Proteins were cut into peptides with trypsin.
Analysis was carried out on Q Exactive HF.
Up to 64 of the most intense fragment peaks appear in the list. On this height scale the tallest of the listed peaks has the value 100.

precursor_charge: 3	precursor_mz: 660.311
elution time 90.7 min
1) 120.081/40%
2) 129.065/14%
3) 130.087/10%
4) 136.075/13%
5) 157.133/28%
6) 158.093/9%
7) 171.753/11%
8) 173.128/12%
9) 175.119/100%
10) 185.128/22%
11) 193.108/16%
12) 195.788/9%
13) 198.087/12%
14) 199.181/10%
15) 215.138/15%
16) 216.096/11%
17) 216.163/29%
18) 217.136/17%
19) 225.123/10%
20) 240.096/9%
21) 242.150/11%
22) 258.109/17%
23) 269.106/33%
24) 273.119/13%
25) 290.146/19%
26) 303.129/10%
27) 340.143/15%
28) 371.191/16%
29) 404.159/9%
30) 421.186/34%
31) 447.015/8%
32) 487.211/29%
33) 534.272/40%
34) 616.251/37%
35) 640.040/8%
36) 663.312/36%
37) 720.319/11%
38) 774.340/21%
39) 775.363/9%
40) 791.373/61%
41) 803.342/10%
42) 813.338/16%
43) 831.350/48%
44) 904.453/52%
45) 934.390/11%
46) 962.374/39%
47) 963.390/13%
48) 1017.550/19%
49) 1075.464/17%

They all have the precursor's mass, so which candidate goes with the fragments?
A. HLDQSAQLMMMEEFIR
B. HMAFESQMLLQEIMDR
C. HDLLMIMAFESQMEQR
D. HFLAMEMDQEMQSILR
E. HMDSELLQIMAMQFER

B, i.e. HMAFESQMLLQEIMDR. Matches among the b and y ions: 1 for A, 15 for B, 1 for C, 2 for D and 4 for E.

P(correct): 99%
Fragment ions: y1 175.12, y2 290.15, y3 421.19, y4 534.27, y5 663.31, y6 791.37, y7 904.45, y8 1017.55, b2 269.11, b3 340.14, b4 487.21, b5 616.25, b7 831.35, b8 962.37, b9 1075.46, y1-NH3 158.09, y2-NH3 273.12, y3-NH3 404.16, y6-NH3 774.34, b7-H2O 813.34, a8 934.39, int(SQ-H2O) 198.09, int(SQ) 216.10, int(QE-H2O) 240.10, int(LQ) 242.15, int(QE) 258.11, int(LQE) 371.19, imm(F) 120.08